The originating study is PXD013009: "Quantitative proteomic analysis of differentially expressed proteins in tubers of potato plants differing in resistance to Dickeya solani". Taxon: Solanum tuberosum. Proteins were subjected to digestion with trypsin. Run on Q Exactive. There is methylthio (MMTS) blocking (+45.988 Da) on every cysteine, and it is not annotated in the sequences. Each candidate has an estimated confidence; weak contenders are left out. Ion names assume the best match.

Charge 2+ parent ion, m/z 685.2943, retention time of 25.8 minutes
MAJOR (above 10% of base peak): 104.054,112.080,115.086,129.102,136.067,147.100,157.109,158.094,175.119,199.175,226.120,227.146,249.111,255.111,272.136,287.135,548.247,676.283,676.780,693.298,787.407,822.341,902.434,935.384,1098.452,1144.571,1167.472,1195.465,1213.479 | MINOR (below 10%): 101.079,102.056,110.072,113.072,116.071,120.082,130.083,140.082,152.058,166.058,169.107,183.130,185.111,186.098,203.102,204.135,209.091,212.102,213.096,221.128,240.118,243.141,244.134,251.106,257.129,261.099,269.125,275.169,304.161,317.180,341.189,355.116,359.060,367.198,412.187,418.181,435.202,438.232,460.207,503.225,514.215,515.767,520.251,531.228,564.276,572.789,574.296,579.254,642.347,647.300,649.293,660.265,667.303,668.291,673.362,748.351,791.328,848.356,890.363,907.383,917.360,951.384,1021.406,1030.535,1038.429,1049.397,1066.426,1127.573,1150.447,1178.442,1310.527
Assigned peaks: 175.119 y1; 304.161 y2; 435.202 y3; 579.254 y5; 693.298 y6; 822.341 y7; 951.384 y8; 1098.452 y9; 1213.479 y10; 272.136 b2; 548.247 b4; 791.328 b6; 848.356 b7; 935.384 b8; 1066.426 b9; 1195.465 b10; 157.109 y1-H2O; 158.094 y1-NH3; 287.135 y2-NH3; 255.111 b2-NH3; 660.265 b5-NH3; 1049.397 b9-NH3; 1178.442 b10-NH3; 520.251 a4; 1038.429 a9; 1167.472 a10; 676.283 precursor-H2O++; 676.780 precursor-NH3++; 102.056 immonium E; 104.054 immonium M; 120.082 immonium F
Peptide call: RDFEENGSMER, high, 99%
Theoretical neutral mass: 1368.5728 Da | Precursor mass error: +0.9 ppm | Cleavages seen: 10 of 10 | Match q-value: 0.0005 | Measured neutral mass: 1368.574 Da | Order not fixed by the main ion series: none
Apparently also in the isolation window: IINKDNVQEAAR (2+), giving 574.296 y5; 673.362 y6; 787.407 y7; 902.434 y8; 1144.571 y10